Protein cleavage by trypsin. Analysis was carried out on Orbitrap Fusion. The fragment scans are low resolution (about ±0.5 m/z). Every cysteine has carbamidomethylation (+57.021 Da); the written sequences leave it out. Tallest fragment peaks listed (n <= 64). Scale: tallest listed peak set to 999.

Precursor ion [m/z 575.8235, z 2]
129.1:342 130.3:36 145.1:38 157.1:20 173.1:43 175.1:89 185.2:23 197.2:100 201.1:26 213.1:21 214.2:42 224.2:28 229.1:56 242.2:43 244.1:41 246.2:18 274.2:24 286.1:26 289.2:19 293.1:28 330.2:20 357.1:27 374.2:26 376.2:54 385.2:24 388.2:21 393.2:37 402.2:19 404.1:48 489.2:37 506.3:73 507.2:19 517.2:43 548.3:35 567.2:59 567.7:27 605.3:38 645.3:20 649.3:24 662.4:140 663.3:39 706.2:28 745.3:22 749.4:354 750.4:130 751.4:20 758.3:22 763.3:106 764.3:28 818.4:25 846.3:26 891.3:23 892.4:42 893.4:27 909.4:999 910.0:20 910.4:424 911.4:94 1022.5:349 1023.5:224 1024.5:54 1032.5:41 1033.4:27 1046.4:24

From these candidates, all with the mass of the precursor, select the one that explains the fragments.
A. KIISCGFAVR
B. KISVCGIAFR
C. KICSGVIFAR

Candidate C: KICSGVIFAR. In terms of matched b and y ions, the counts are 8 for A, 9 for B and 14 for C.

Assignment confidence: 99%
Peak identities: 175.1 (y1+), 246.2 (y2+), 393.2 (y3+), 506.3 (y4+), 605.3 (y5+), 662.4 (y6+), 749.4 (y7+), 909.4 (y8+), 1022.5 (y9+), 242.2 (b2+), 402.2 (b3+), 758.3 (b7+), 157.1 (y1-H2O+), 229.1 (y2-NH3+), 376.2 (y3-NH3+), 891.3 (y8-H2O+), 892.4 (y8-NH3+), 224.2 (b2-H2O+), 385.2 (b3-NH3+), 214.2 (a2+), 374.2 (a3+), 507.2 (y4+ isotope), 663.3 (y6+ isotope), 750.4 (y7+ isotope), 893.4 (y8-NH3+ isotope), 1023.5 (y9+ isotope)